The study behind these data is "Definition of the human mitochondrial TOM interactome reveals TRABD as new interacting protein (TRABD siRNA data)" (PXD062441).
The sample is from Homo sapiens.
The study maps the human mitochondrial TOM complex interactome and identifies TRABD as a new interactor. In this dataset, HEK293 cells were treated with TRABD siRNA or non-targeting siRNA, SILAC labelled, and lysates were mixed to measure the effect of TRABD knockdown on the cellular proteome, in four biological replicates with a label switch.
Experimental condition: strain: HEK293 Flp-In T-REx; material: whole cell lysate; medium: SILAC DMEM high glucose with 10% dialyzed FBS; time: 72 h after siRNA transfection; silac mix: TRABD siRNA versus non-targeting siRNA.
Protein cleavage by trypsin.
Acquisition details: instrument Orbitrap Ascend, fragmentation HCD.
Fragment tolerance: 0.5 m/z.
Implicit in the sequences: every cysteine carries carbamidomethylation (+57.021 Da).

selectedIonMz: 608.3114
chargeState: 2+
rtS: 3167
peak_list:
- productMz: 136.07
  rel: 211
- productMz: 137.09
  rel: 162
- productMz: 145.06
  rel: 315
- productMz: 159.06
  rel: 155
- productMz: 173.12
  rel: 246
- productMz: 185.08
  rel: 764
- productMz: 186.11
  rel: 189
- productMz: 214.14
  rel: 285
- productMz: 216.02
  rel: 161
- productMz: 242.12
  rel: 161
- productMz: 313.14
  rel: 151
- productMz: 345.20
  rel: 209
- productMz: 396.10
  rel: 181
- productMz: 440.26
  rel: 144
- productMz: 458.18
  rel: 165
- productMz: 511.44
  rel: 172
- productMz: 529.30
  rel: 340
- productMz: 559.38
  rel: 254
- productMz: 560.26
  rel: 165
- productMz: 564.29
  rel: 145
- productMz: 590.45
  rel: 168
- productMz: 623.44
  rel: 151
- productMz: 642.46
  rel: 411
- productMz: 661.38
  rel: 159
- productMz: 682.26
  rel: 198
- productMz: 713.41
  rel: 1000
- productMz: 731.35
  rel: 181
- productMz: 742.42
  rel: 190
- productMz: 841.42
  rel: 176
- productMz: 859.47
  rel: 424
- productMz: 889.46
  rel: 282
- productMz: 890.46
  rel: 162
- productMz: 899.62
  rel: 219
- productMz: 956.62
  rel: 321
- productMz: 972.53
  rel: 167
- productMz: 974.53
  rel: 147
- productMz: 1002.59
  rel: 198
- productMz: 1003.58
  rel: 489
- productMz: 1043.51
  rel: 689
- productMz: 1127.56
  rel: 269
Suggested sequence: TASGWALALCR[Label:13C(6)15N(4)], probability 99%
Modified residues: a heavy SILAC label on R11 | Molecular formula: C46[13C]6H84N12[15N]4O15S | Theoretical neutral mass: 1214.6105 Da | Mass error: -1.9 ppm | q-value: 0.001 | Protein: Aladin (AAAS, Q9NRG9) | Residues: 109-119 | Taxon: Homo sapiens | Neutral mass: 1214.608 Da
Peak labels:
| m/z | ion |
|---|---|
| 185.08 | y1+ |
| 345.20 | y2+ |
| 458.18 | y3+ |
| 529.30 | y4+ |
| 642.46 | y5+ |
| 713.41 | y6+ |
| 899.62 | y7+ |
| 956.62 | y8+ |
| 1043.51 | y9+ |
| 173.12 | b2+ |
| 440.26 | y3-H2O+ |
| 242.12 | b3-H2O+ |
| 145.06 | a2+ |
| 159.06 | imm. W |